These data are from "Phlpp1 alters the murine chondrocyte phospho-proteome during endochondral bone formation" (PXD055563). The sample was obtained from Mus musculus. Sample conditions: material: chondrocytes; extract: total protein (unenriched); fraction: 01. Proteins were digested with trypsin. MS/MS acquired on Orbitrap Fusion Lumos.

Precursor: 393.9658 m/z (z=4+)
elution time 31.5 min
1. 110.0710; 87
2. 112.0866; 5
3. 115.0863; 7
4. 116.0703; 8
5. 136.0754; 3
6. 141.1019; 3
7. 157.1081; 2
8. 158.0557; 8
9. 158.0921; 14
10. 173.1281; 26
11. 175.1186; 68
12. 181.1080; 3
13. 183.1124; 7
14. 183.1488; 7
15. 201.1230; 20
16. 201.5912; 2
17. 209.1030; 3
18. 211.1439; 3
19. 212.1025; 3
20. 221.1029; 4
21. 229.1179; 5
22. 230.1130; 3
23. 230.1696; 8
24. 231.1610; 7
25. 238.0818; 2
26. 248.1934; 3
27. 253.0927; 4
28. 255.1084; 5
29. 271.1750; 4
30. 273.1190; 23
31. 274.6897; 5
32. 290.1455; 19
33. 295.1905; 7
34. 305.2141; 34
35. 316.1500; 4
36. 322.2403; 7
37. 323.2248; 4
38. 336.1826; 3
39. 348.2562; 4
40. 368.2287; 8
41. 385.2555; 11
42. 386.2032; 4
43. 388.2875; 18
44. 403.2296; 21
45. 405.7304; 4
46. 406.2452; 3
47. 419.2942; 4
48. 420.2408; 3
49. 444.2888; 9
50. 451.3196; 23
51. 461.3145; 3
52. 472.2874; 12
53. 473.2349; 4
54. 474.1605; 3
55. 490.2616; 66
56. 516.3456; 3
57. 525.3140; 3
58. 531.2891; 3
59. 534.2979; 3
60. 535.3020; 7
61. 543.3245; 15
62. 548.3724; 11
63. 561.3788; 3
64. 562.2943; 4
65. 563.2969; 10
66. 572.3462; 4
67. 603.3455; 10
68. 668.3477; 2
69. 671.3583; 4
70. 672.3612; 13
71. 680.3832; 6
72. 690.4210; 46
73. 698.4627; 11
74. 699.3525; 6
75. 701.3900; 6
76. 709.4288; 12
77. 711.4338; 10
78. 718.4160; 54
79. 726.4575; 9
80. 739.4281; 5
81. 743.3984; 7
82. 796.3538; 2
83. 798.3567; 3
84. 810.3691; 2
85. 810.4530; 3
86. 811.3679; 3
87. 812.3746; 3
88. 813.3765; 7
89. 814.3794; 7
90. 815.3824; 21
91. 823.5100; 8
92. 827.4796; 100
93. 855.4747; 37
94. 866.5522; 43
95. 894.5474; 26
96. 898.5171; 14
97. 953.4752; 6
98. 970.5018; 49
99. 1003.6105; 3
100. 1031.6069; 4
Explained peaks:
a4 827.4796
immonium H 110.0710
y1 175.1186
y4 490.2616
b3 718.4160
b5 970.5018
a3 690.4210
b4 855.4747
whole tag 305.2141
int IS-CO 173.1281
y2-NH3 273.1190
y3 403.2296
int IS 201.1230
y2 290.1455
y1-NH3 158.0921
y5 603.3455
b1++ 231.1610
b2++ 295.1905
int IS-H2O 183.1124
b3-NH3 701.3900
b5-NH3 953.4752
immonium R-NH3 112.0866
int DI 229.1179
y3-NH3 386.2032
int HD 253.0927
b2-NH3 572.3462
y4-NH3 473.2349
int DIS 316.1500
a2 561.3788
b1 461.3145
y1-H2O 157.1081
Call: [+304.2071]-RQEHDISLDR
Probability correct: 99%
Lower-ranked matches: none
PTMs: a TMTpro tag on the N-terminus | Chemical formula: C59[13C]7H110N20[15N]2O22 | Calculated monoisotopic mass: 1571.8341 Da | Error: +0.0 ppm | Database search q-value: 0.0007 | Observed mass: 1571.834 Da | Order not shown by the fragments: none
Looks chimeric with: [+304.2071]-RPPAPAHASPIR, 4+, precursor 394.24. Ions: y3 385.2555, y4 472.2874, y5 543.3245, y6 680.3832, b4 726.4575, b5 823.5100, b6 894.5474, b7 1031.6069